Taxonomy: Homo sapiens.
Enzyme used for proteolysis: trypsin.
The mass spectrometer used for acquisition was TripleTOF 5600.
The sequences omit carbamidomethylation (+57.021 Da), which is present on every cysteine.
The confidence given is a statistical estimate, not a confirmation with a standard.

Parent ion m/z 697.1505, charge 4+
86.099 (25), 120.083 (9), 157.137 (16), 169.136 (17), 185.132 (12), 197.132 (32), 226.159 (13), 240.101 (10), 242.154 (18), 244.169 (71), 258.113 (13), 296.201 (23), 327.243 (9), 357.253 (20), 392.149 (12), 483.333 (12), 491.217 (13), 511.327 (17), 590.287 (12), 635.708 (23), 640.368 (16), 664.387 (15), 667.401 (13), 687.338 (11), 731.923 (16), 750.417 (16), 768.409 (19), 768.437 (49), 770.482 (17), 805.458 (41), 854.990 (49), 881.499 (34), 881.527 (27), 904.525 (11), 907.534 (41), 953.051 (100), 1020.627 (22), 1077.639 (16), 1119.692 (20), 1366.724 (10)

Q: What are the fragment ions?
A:
mz,ion
953.051,y(17)++
244.169,y(2)+
854.990,y(15)++
768.437,b(8)+
907.534,y(8)+
805.458,y(14)++
197.132,internal-PV
881.527,b(9)+
86.099,Imm-L/I
296.201,internal-PVV
635.708,y(17)+++
1020.627,y(9)+
1119.692,y(10)+
357.253,y(3)+
242.154,b(3)+
770.482,y(7)+
169.136,internal-PV-CO
511.327,b(6)+
640.368,b(7)+
731.923,y(13)++
157.137,a(2)+
750.417,b(8)-H2O+
1077.639,b(11)+
491.217,internal-VFED
667.401,y(12)++
258.113,internal-EQ
392.149,internal-FED
185.132,b(2)+
483.333,a(6)+
687.338,internal-PVVFED
904.525,y(16)++
240.101,internal-EQ-H2O
120.083,Imm-F

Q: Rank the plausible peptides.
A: ALGLGVEQLPVVFEDVVLHQATILPK
Confidence: very strong

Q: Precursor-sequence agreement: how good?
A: The calculated m/z equals 697.1520; accordingly, the error equals -2.2 ppm.

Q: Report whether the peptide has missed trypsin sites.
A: No site was missed.